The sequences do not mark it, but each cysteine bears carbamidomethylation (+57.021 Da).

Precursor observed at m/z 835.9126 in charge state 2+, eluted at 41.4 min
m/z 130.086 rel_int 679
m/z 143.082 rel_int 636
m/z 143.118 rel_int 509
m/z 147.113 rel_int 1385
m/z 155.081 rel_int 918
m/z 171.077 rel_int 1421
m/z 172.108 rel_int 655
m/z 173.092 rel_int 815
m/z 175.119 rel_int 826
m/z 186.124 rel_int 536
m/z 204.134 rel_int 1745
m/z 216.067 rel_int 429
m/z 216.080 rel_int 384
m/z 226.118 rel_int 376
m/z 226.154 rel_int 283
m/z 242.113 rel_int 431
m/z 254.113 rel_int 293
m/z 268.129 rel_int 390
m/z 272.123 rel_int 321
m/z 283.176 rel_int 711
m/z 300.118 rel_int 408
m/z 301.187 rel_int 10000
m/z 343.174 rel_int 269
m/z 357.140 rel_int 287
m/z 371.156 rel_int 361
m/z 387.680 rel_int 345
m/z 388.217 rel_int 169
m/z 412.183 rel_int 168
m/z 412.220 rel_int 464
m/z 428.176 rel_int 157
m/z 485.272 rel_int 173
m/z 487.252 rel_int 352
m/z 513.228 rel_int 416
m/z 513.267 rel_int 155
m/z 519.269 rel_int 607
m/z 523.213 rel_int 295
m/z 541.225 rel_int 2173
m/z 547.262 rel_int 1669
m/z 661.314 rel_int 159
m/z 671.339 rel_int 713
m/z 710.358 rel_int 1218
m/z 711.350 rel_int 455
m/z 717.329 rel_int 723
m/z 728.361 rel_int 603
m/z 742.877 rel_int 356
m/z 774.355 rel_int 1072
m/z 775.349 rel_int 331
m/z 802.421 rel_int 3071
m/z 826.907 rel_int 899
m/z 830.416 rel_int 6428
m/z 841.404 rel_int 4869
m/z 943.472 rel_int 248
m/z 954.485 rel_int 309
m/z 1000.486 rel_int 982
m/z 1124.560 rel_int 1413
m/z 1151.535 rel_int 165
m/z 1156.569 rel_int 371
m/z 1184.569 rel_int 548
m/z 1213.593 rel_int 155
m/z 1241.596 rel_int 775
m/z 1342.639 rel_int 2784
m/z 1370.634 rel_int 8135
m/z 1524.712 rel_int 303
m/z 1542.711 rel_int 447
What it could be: {"GERGFP(+15.99)GLP(+15.99)GPSGEPGK": "fair"}
Neutral mass: 1669.811 Da
Annotation: y3 = 301.187 | b14 = 1370.634 | b8 = 830.416 | y9 = 841.404 | a8 = 802.421 | a14 = 1342.639 | internal P(+15.99)GPSGE = 541.225 | y2 = 204.134 | b5 = 547.262 | internal P(+15.99)G = 171.077 | y12 = 1124.560 | y1 = 147.113 | b10 = 1000.486 | internal GP = 155.081 | precursor-H2O(2+) = 826.907 | b13 = 1241.596 | b7 = 717.329 | y7 = 671.339 | y3-H2O = 283.176 | y1-NH3 = 130.086 | internal P(+15.99)G-CO = 143.082 | a5 = 519.269 | y8 = 728.361 | b12 = 1184.569 | y2-H2O = 186.124 | y4-H2O = 412.220 | internal GPS = 242.113 | internal P(+15.99)GP = 268.129 | a12 = 1156.569 | internal PSGE = 371.156 | y15(2+) = 742.877 | y5 = 487.252 | y10 = 954.485 | b16 = 1524.712 | b3 = 343.174 | b9 = 943.472 | internal P(+15.99)GPSG = 412.183 | a13 = 1213.593

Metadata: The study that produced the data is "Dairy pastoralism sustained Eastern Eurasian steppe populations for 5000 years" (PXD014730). Taxonomy: Homo sapiens. For digestion, trypsin was used. Instrument used: Q Exactive.